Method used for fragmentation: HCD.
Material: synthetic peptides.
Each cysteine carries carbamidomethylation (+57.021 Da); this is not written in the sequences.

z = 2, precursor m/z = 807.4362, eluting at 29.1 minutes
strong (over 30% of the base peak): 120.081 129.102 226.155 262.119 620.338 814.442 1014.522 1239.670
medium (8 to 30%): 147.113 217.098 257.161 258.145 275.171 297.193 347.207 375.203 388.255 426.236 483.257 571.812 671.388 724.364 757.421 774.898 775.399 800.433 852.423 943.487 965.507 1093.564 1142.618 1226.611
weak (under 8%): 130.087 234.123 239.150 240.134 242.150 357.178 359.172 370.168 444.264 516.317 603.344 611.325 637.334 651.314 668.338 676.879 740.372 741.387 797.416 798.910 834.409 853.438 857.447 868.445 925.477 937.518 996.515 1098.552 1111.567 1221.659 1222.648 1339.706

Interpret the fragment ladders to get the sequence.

The precursor ion at m/z 807.4362 carries charge 2+, so its neutral mass is 1612.858 Da.

y ladder, read from the C-terminal end, beginning with water plus a proton (19.018):
y1 147.113: +128.095 = K
y2 275.171: +128.058 = Q
y3 388.255: +113.084 = L/I
y4 516.317: +128.062 = Q
y5 603.344: +87.027 = S
y7 757.421: +154.077 = tentatively G + P, order unknown
y8 814.442: +57.021 = G
y9 943.487: +129.045 = E
y10 1014.522: +71.035 = A
y11 1142.618: +128.096 = K
y12 1239.670: +97.052 = P
What remains between the final y ion and the whole peptide (MH+)? 374.20 = residues not identified by this step

b ladder, starting at 1.007 for a proton, read from the N-terminus:
b 262.119: +261.112 = tentatively F + N, order unknown
b 375.203: +113.084 = L/I
b 671.388: +296.185 = residues not identified by this step
b 800.433: +129.045 = E
b 857.447: +57.014 = G
b 1098.552: +241.105 = residues not identified by this step
b 1226.611: +128.059 = Q
b 1339.706: +113.095 = L/I
Delta mass, final b ion to full peptide (MH+ minus water): 256.15 = tentatively K + Q, order unknown

Reading, N- to C-terminus: [gap 261.112]LPKAEG[gap 154.077]SQLQK (unresolved stretches are given as masses). L stands for leucine or isoleucine, which have the same mass.

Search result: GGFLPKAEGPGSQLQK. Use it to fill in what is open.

GGF weighs 261.111, for the gap of 261.112.
PG weighs 154.074, for the gap of 154.077.
Peptide mass: 1612.857 Da (calculated).

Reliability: very high
Ion assignments: 120.081 [imm(F)], 129.102 [y1-H2O], 130.087 [y1-NH3], 147.113 [y1], 226.155 [internal PK], 234.123 [a3], 242.150 [internal QL], 257.161 [y2-H2O], 258.145 [y2-NH3], 262.119 [b3], 275.171 [y2], 297.193 [internal PKA], 347.207 [a4], 375.203 [b4], 388.255 [y3], 426.236 [internal PKAE], 483.257 [internal PKAEG], 516.317 [y4], 571.812 [y11(2+)], 603.344 [y5], 620.338 [y12(2+)], 671.388 [b7], 676.879 [y13(2+)], 757.421 [y7], 797.416 [y8-NH3], 800.433 [b8], 814.442 [y8], 857.447 [b9], 925.477 [y9-H2O], 943.487 [y9], 996.515 [y10-H2O], 1014.522 [y10], 1098.552 [b12], 1142.618 [y11], 1221.659 [y12-H2O], 1222.648 [y12-NH3], 1226.611 [b13], 1239.670 [y12], 1339.706 [b14]